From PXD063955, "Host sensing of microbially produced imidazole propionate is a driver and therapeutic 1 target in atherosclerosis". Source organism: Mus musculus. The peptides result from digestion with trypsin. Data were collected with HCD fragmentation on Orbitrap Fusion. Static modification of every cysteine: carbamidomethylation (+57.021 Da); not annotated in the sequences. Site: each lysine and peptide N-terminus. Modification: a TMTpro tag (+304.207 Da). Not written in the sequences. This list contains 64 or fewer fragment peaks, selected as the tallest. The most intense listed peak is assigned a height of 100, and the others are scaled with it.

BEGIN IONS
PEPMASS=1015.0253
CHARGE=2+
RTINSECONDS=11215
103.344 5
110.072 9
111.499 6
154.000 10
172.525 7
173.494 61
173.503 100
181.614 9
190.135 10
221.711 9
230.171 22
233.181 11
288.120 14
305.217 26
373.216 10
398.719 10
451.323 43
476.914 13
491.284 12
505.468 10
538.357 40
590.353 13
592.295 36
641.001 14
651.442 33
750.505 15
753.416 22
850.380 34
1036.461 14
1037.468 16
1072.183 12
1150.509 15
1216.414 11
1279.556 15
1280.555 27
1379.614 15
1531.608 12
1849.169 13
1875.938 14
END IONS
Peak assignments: y1 +K = 451.323, y2 +S = 538.357, y3 +L = 651.442, y4 +V = 750.505, b3 +GDD = 592.295, b5 +EE = 850.380, b6 +W = 1036.461, b7 +N = 1150.509, b8 +E = 1279.556, whole tag = 305.217, b6 M+1 = 1037.468
Possible peptides:
1. GDDEEWNEVLSK (99%)
Modifications: only the fixed ones | Calculated monoisotopic mass: 2028.0297 Da | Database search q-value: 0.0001 | Species: Mus musculus | Observed mass: 2028.036 Da